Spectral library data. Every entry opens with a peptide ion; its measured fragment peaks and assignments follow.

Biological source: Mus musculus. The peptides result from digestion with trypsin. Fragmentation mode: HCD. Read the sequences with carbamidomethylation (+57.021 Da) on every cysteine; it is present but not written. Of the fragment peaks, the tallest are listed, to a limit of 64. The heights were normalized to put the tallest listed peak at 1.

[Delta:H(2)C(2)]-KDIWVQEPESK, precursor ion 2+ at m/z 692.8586
101.071,0.112 "imm Q"
102.055,0.120 "imm E"
110.071,0.295
110.097,0.096
120.081,0.259
127.123,0.199 "a1"
129.102,1.000 "y1-H2O"
130.086,0.307 "y1-NH3"
136.075,0.435
143.118,0.110
147.113,0.584 "y1"
155.118,0.436 "b1"
171.112,0.096
175.118,0.353
187.144,0.127
195.113,0.143
197.129,0.113
199.107,0.110 "internal EP-CO"
211.108,0.112
215.140,0.102
216.068,0.248
216.135,0.144 "y2-H2O"
218.150,0.100
227.101,0.215 "internal EP"
228.135,0.126 "internal VQ"
234.145,0.739 "y2"
239.104,0.109
240.135,0.103
244.166,0.210
252.132,0.154 "b2-H2O"
270.145,0.448 "b2"
302.811,0.095
314.136,0.107 "internal PES"
355.236,0.109 "a3"
383.229,0.293 "b3"
460.239,0.974 "y4"
487.251,0.205
541.314,0.114 "a4"
552.280,0.098 "b4-NH3"
569.307,0.191 "b4"
571.279,0.115
589.288,0.175 "y5"
648.321,0.130
651.343,0.095 "b5-NH3"
656.340,0.143
663.335,0.155
668.376,0.285 "b5"
669.353,0.100
674.348,0.246
675.335,0.271
683.346,0.117
683.850,0.219 "precursor-H2O^2"
684.345,0.994 "precursor-NH3^2"
700.322,0.096
717.346,0.255 "y6"
779.410,0.108 "b6-NH3"
785.406,0.105
796.434,0.116 "b6"
816.408,0.343 "y7"
908.453,0.123 "b7-NH3"
925.477,0.331 "b7"
1002.489,0.353 "y8"
1115.577,0.203 "y9"
1230.595,0.118 "y10"
Probability: 90%